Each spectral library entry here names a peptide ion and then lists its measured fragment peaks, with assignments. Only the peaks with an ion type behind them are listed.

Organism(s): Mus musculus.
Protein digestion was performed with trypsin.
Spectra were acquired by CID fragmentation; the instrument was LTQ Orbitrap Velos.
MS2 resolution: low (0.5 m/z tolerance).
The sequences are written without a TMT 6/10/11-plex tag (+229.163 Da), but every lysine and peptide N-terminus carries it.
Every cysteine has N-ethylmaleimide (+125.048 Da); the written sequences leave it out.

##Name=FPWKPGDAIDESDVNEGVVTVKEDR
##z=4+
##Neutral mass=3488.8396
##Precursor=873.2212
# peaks
509.42, 15 b4 2+
616.57, 11 y9 2+
643.90, 70 b7 2+
787.60, 40 y12 2+
892.56, 10 b12-H2O 2+
953.08, 31 y15 2+
959.13, 40 b13 2+
1038.81, 100 y24 3+
1075.48, 14 y7
1102.41, 49 y18 2+
1106.23, 76 b24 3+
1237.24, 23 y21 2+
1257.61, 10 b19 2+
ID confidence: 0.99

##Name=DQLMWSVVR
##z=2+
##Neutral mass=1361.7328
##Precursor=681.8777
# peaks
230.65, 9 y4 2+
460.40, 8 y4
646.65, 14 y5
717.33, 100 b4
890.62, 16 y7
903.58, 18 b5
972.51, 21 b6-H2O
990.55, 26 b6
1018.58, 43 y8
1019.58, 7 y8 13C
1071.58, 21 b7-H2O
1089.53, 22 b7
1188.60, 26 b8
ID confidence: 0.99

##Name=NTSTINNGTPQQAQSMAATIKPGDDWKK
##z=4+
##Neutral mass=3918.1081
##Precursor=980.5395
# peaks
460.41, 9 y3 2+
633.31, 4 b4
652.38, 4 y7 2+
746.35, 10 b5
831.19, 17 y8 2+
860.43, 6 b6
861.51, 3 b6 13C
919.62, 7 y3
930.13, 100 y19 3+
938.28, 16 y10 2+
1009.21, 24 y12 2+
1034.65, 3 y4
1074.80, 20 y13 2+
1114.53, 3 b9-H2O
1115.52, 7 b9-NH3
1117.91, 20 y14 2+
1132.56, 49 b9
1133.54, 24 b9 13C
1182.36, 20 y15 2+
1217.85, 23 y16 2+
1281.98, 8 y17 2+
1303.69, 8 y7
1304.69, 4 y7 13C
1308.81, 8 b21 2+
1394.39, 41 y19 2+
1443.51, 7 b24 2+
ID confidence: 0.99

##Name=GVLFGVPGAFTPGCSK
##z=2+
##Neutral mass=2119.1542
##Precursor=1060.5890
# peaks
386.26, 5 b2
499.43, 10 b3
618.50, 3 a4
646.46, 12 b4
691.39, 2 y3
703.41, 35 b5
704.42, 8 b5 13C
774.48, 16 a6
802.50, 59 b6
803.54, 16 b6 13C
845.40, 30 y5
846.39, 7 y5 13C
946.37, 10 y6
947.56, 7 y6 13C
956.60, 2 b8
1027.55, 5 b9
1028.66, 3 b9 13C
1051.70, 3 precursor-H2O 2+
1093.53, 4 y7
1146.70, 2 a10
1164.56, 2 y8
1174.55, 8 b10
1221.56, 2 y9
1275.67, 11 b11
1276.62, 4 b11 13C
1300.59, 2 y10-H2O
1318.57, 100 y10
1319.60, 36 y10 13C
1417.67, 5 y11
1474.67, 12 y12
1475.67, 6 y12 13C
1621.81, 6 y13
1622.77, 2 y13 13C
1734.87, 5 y14
ID confidence: 0.99

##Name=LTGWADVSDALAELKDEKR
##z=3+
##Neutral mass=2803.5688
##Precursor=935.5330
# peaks
532.38, 47 y2
623.74, 30 b10 2+ or y6 2+
661.36, 46 y3
816.22, 100 y10 2+
873.58, 47 y11 2+ or b6
966.75, 60 y13 2+
1059.68, 76 y15 2+ or b8
1072.72, 82 b16 2+
1137.15, 32 b17 2+
1174.58, 59 b9
1175.53, 40 b9 13C
1181.62, 45 y17 2+
1232.00, 59 y18 2+
1246.77, 35 y6
1316.13, 51 b18 2+
ID confidence: 0.99